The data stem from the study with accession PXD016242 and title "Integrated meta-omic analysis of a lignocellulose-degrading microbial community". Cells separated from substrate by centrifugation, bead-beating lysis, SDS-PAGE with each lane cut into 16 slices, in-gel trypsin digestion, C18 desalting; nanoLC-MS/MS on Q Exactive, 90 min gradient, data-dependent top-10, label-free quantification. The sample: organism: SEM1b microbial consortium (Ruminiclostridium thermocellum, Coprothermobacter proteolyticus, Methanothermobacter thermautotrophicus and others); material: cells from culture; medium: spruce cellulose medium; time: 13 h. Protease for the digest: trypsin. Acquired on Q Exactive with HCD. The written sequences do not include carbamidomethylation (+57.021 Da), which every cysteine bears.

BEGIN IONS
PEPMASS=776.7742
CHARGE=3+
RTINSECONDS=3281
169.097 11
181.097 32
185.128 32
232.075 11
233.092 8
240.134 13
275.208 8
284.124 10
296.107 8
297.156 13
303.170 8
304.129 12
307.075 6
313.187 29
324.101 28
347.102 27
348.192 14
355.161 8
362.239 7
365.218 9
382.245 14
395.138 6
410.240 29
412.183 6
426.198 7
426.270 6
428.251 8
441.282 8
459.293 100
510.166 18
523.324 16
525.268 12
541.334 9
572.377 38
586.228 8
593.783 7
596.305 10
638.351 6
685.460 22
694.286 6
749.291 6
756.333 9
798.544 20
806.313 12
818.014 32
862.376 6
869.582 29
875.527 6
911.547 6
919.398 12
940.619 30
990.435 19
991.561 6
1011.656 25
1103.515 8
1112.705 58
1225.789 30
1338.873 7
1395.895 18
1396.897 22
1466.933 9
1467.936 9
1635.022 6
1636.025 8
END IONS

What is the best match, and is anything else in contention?
ALYCADPAAGLITAAALILPSKK
Assignment confidence: 0.99

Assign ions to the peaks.
459.293  y4
1112.705  y11
572.377  y5
818.014  y17^2
185.128  b2
940.619  y9
1225.789  y12
869.582  y8
410.240  int PAAGL
313.187  int PSK
324.101  int YC
347.102  int CAD
1011.656  y10
685.460  y6
1396.897  y14 M+1
798.544  y7
990.435  b10
510.166  int YCAD
1395.895  y14
523.324  int PAAGLI
348.192  b3
240.134  int PAA
297.156  int PAAG
169.097  int PA
232.075  int CA
284.124  int ADP
1467.936  y15 M+1
1466.933  y15
441.282  y4-H2O
355.161  int ADPA
275.208  y2
1636.025  y17 M+1
1103.515  b11
296.107  int YC-CO
1338.873  y13
362.239  y3
875.527  y18^2
426.270  int LPSK
395.138  int YCA
1635.022  y17
694.286  b6
862.376  b8